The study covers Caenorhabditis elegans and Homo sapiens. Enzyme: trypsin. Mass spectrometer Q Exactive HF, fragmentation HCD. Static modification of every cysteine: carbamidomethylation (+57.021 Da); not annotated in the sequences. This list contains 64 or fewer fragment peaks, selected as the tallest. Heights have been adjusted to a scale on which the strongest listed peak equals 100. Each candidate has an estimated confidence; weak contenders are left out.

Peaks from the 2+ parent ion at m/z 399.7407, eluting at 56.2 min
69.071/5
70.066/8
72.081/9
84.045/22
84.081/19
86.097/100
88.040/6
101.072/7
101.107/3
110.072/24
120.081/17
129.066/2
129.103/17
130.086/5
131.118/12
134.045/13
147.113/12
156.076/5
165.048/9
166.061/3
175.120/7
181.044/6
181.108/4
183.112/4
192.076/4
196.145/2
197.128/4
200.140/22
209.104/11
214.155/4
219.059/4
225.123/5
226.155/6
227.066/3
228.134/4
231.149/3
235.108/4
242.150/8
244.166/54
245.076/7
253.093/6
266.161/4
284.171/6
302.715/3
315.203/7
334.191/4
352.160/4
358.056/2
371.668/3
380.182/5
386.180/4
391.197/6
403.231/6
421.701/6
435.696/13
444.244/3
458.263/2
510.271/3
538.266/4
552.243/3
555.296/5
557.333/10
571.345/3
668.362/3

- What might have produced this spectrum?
  LQIEAPK
Probability: 0.95

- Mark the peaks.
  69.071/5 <?>
70.066/8 <P immonium>
72.081/9 <?>
84.045/22 <E-H2O immonium>
84.081/19 <K-NH3 immonium>
86.097/100 <L/I immonium>
88.040/6 <?>
101.072/7 <Q immonium>
101.107/3 <K immonium>
110.072/24 <?>
120.081/17 <?>
129.066/2 <?>
129.103/17 <y1-H2O>
130.086/5 <y1-NH3>
131.118/12 <?>
134.045/13 <?>
147.113/12 <y1>
156.076/5 <?>
165.048/9 <?>
166.061/3 <?>
175.120/7 <?>
181.044/6 <?>
181.108/4 <?>
183.112/4 <?>
192.076/4 <?>
196.145/2 <?>
197.128/4 <?>
200.140/22 <?>
209.104/11 <?>
214.155/4 <a2>
219.059/4 <?>
225.123/5 <b2-NH3>
226.155/6 <y2-H2O>
227.066/3 <?>
228.134/4 <?>
231.149/3 <?>
235.108/4 <?>
242.150/8 <b2>
244.166/54 <y2>
245.076/7 <?>
253.093/6 <?>
266.161/4 <?>
284.171/6 <?>
302.715/3 <?>
315.203/7 <y3>
334.191/4 <y6-H2O++>
352.160/4 <?>
358.056/2 <?>
371.668/3 <?>
380.182/5 <?>
386.180/4 <?>
391.197/6 <?>
403.231/6 <?>
421.701/6 <?>
435.696/13 <?>
444.244/3 <y4>
458.263/2 <?>
510.271/3 <?>
538.266/4 <?>
552.243/3 <?>
555.296/5 <?>
557.333/10 <y5>
571.345/3 <?>
668.362/3 <y6-NH3>

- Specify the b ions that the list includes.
  b2.

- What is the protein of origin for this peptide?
  Heat shock protein Hsp-16.41 (hsp-16.41, P06581, Caenorhabditis elegans), residues 121 to 127; the same sequence is also encoded elsewhere (other genes: 1).